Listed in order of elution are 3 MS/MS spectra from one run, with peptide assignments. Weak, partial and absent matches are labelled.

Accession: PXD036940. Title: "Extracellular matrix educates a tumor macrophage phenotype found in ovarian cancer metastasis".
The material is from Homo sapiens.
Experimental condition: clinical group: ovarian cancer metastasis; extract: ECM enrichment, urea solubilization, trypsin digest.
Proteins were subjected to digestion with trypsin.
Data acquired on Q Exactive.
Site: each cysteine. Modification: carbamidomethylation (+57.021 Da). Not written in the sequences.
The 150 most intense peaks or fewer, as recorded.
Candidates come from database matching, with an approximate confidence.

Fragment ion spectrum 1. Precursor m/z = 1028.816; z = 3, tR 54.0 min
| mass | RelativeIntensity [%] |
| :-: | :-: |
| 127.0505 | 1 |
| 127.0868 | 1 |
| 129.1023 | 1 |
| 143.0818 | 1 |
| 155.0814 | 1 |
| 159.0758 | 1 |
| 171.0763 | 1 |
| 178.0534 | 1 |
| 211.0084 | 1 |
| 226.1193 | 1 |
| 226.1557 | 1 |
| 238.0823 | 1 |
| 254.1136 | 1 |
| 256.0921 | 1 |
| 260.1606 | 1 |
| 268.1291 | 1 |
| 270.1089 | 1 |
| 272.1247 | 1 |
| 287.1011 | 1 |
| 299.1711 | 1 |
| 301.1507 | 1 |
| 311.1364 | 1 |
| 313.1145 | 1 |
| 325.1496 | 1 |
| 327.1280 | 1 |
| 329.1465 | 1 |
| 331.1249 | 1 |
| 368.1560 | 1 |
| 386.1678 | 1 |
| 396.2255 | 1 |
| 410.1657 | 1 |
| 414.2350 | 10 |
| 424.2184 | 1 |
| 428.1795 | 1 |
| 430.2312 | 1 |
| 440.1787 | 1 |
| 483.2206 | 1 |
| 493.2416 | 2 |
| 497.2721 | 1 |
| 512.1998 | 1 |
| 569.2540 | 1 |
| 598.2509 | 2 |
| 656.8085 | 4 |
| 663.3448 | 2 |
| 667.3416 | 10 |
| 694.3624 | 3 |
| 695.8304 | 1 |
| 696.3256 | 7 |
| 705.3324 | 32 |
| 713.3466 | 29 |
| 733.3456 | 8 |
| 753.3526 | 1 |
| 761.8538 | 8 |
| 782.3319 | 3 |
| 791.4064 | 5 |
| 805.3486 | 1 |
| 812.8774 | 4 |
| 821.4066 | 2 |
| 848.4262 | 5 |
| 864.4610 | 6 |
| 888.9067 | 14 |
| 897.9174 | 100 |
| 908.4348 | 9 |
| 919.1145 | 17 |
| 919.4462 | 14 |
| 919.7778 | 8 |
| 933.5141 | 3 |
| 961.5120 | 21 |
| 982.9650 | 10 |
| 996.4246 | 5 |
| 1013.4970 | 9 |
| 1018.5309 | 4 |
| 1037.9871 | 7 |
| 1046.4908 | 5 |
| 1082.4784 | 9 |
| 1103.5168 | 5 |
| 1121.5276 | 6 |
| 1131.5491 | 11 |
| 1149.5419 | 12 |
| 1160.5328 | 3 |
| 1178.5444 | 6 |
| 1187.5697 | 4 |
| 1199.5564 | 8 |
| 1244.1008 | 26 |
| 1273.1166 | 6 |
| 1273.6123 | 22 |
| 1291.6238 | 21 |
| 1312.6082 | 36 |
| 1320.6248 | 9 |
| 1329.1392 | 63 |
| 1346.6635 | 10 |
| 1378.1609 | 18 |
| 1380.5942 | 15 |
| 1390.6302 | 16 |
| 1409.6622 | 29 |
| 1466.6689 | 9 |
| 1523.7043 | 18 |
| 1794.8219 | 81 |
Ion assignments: y4 414.2350 | y7 +P(+15.99)GE 713.3466 | y15(2+) 733.3456 | y16(2+) +G 761.8538 | y22(2+) 1046.4908 | y24(2+) +GL 1131.5491 | y26(2+) +PQ 1244.1008 | y28(2+) +P(+15.99)G 1329.1392 | b4 331.1249 | b5 +P 428.1795 | b7 +P(+15.99)G 598.2509 | b12 1121.5276 | b13 +G 1178.5444 | b14 +L 1291.6238 | y1-H2O 129.1023 | y2-H2O 226.1557 | y4-H2O 396.2255 | y7-NH3 696.3256 | y14-H2O 1390.6302 | y14-H2O(2+) 695.8304 | y16-NH3(2+) 753.3526 | y19-NH3(2+) 888.9067 | y22-NH3(2+) 1037.9871 | y28-NH3(2+) 1320.6248 | b3-H2O 256.0921 | b4-H2O 313.1145 | b5-H2O 410.1657 | b9-H2O 805.3486 | b12-H2O 1103.5168 | b13-H2O 1160.5328 | b14-H2O 1273.6123 | int(P(+15.99)GT-H2O) 254.1136 | int(GPP(+15.99)) 268.1291 | int(P(+15.99)GT) 272.1247 | int(QGL) 299.1711 | int(GPP(+15.99)G) 325.1496 | int(P(+15.99)GTG) 329.1465 | int(P(+15.99)GTGG) 386.1678 | int(P(+15.99)GTGGP) 483.2206 | int(PP(+15.99)GPQ) 493.2416
Leading candidate: GDTGPP(+15.99)GPQGLQGLP(+15.99)GTGGPP(+15.99)GENGKP(+15.99)GEP(+15.99)GPK (confidence 35%)

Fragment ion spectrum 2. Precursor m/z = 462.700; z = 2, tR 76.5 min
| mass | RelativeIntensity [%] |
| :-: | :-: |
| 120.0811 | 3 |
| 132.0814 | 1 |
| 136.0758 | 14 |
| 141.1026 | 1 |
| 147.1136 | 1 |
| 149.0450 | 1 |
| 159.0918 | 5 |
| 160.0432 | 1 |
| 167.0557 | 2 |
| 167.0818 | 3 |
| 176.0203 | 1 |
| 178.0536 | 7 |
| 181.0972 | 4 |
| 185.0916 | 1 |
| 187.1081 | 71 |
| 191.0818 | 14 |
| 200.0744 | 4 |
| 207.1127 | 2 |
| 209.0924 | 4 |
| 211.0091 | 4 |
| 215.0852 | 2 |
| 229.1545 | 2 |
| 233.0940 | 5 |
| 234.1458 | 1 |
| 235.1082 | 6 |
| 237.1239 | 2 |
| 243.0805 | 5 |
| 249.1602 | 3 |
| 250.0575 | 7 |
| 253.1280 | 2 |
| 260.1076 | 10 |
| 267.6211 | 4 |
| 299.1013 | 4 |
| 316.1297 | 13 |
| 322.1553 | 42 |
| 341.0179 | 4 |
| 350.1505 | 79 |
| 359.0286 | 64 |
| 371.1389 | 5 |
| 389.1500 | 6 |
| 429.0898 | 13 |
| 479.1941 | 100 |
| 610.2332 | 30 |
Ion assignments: y2 +PA 187.1081 | b2 +YW 350.1505 | b3 +E 479.1941 | b4 +M 610.2332 | a2 322.1553 | int(MQ) 260.1076 | int(WE) 316.1297 | int(EMQ-H2O) 371.1389 | int(EMQ) 389.1500 | immonium Y 136.0758 | immonium W 159.0918
Leading candidate: YWEMQPA (confidence 80%)

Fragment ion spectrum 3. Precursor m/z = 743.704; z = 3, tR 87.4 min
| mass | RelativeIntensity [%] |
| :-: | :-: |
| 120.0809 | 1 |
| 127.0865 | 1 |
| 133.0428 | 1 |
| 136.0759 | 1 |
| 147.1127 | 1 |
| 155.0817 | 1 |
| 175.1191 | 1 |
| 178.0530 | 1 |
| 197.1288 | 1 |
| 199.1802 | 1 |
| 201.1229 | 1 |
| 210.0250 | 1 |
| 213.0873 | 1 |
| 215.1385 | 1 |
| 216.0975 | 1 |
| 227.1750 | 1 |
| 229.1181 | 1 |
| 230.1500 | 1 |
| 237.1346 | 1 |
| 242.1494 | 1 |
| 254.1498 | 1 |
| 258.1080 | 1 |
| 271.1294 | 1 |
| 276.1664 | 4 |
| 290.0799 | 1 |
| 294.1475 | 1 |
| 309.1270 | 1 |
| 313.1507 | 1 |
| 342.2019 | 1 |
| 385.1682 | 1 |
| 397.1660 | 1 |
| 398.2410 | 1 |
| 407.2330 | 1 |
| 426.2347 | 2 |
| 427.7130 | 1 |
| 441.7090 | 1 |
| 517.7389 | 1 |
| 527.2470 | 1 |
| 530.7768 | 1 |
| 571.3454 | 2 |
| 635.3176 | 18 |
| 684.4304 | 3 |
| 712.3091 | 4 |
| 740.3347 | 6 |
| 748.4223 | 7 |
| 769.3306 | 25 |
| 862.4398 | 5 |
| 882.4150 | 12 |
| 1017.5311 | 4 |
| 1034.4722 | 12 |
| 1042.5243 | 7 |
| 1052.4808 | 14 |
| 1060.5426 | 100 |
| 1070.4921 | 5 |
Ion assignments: y1 +R 175.1191 | y2 +T 276.1664 | y5 +PFD 635.3176 | y7 +NI 862.4398 | y9 +PT 1060.5426 | y9(2+) 530.7768 | b2 +VH 237.1346 | b3 +C 397.1660 | b6 +SDL 712.3091 | b7 +G 769.3306 | b7(2+) 385.1682 | b8 +L 882.4150 | b8(2+) 441.7090 | b10 +TS 1070.4921 | y9-H2O 1042.5243 | b10-H2O 1052.4808 | int(VP) 197.1288 | int(DL-CO) 201.1229 | int(LT) 215.1385 | int(TN) 216.0975 | int(DL) 229.1181 | int(PTN) 313.1507 | int(PTNI) 426.2347 | immonium F 120.0809 | immonium C(cam) 133.0428
Leading candidate: VHCSDLGLTSVPTNIPFDTR (confidence 90%)
Monoisotopic mass: 2228.0896 Da